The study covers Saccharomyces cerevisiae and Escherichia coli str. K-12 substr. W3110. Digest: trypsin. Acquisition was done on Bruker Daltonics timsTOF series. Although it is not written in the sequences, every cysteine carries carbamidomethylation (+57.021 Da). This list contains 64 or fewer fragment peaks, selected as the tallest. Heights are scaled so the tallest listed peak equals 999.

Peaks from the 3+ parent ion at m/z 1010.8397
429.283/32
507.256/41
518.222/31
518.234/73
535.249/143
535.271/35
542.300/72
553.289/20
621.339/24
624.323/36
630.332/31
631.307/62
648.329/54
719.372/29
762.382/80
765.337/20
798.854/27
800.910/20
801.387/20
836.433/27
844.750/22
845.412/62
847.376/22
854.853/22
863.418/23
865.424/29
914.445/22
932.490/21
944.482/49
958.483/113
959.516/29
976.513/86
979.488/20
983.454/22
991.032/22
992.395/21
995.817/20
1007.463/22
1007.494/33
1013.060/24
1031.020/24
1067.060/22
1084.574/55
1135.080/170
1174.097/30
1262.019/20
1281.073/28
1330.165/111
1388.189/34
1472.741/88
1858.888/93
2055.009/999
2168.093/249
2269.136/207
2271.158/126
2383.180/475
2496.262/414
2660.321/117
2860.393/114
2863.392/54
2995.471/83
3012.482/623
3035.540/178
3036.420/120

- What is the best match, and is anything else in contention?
  1. GISNYINTIPVEEQPEYPGNLELERR (high)

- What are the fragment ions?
  m/z 542.300: y9++
m/z 1472.741: y12
m/z 800.910: y13++
m/z 865.424: y14++
m/z 1858.888: y15
m/z 979.488: y16++
m/z 2055.009: y17
m/z 2168.093: y18
m/z 2269.136: y19
m/z 1135.080: y19++
m/z 2383.180: y20
m/z 2496.262: y21
m/z 1330.165: y22++
m/z 2860.393: y24
m/z 535.249: b5
m/z 648.329: b6
m/z 762.382: b7
m/z 863.418: b8
m/z 976.513: b9
m/z 518.222: b5-NH3
m/z 630.332: b6-H2O
m/z 631.307: b6-NH3
m/z 845.412: b8-H2O
m/z 958.483: b9-H2O
m/z 507.256: a5

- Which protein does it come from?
  Pyruvate dehydrogenase E1 component (aceE, P0AFG9, Escherichia coli), residues 56 to 81.

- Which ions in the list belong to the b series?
  b5, b6, b7, b8 and b9.

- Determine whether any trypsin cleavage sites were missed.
  It contains 1, located after R25.

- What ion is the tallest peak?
  Peak at m/z 2055.009, assigned y17: the last 17 residues (PVEEQPEYPGNLELERR), charge 1+.